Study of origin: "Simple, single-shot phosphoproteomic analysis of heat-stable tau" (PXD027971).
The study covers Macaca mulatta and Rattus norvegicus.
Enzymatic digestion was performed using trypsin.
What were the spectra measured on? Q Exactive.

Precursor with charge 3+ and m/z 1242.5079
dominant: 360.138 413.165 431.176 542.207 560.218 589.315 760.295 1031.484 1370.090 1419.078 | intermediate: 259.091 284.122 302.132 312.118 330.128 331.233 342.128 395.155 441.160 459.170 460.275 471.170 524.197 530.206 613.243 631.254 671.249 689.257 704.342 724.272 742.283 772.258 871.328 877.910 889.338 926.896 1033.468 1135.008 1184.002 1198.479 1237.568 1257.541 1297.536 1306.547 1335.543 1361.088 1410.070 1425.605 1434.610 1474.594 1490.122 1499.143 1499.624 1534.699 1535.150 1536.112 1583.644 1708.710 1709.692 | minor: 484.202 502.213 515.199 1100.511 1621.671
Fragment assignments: y3 +IAK at 331.233, y4 +E at 460.275, y5 +E at 589.315, y6 +D at 704.342, y9 +PTE at 1031.484, y10 +S(ph) at 1198.479, y11 +H at 1335.543, y17^2 at 926.896, y22^2 at 1184.002, y26^2 at 1419.078, y29^2 +AEE at 1583.644, b3 +AET at 302.132, b4 +E at 431.176, b5 +E at 560.218, b6 +A at 631.254, b7 +E at 760.295, b8 +E at 889.338, y10-98 at 1100.511, y11-98 at 1237.568, y17-98^2 at 877.910, y22-98^2 at 1135.008, y26-98^2 at 1370.090, y26-18^2 at 1410.070, y27-98^2 at 1434.610, y27-18^2 at 1474.594, y28-98^2 at 1499.143, b3-18 at 284.122, b4-18 at 413.165, b5-18 at 542.207, b6-18 at 613.243, b7-18 at 742.283, b8-18 at 871.328, internal EE at 259.091, internal EEA-18 at 312.118, internal EEA at 330.128, internal ETE-18 at 342.128, internal ETE at 360.138, internal EEAE at 459.170, internal PEED at 471.170, internal KHS(ph)P at 530.206
Peptide call: AETEEAEEPEEDGEDNVSGSASKHS(ph)PTEDEEIAK
Match probability: 98%
Molecular formula: C146H226N39O73P
Monoisotopic mass: 3724.4909 Da
Precursor mass error: +3.0 ppm
Bonds covered: 15 of 33
Protein: Microtubule-associated protein 1B (Map1b, P15205)
Residues: 939-972